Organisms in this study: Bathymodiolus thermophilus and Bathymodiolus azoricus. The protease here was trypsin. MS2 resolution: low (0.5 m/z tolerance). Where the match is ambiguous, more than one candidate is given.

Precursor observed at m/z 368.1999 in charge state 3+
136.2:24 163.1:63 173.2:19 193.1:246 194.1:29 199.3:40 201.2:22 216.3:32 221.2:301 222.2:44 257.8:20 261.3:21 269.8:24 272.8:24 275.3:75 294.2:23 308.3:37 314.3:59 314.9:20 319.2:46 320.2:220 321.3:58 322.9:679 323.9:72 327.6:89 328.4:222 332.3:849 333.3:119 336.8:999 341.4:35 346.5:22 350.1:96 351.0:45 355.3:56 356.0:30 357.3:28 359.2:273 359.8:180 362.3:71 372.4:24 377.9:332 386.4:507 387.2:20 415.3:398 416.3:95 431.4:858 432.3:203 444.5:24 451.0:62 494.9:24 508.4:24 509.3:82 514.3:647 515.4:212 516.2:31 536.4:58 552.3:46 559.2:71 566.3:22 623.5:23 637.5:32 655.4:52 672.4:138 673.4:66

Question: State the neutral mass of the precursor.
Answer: 1101.578 Da, calculated as (m/z − 1.00728) × 3.

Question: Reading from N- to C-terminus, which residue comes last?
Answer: Lysine, written K.

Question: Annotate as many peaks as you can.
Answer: 275.3 -> y3 +AGK, 332.3 -> y4 +G, 431.4 -> y5 +V, 559.2 -> b5, 672.4 -> b6 +L, 336.8 -> b6²⁺, 386.4 -> b7²⁺ +V, 432.3 -> y5+i, 673.4 -> b6+i

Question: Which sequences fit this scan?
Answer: SDKNNLVGAGK 98%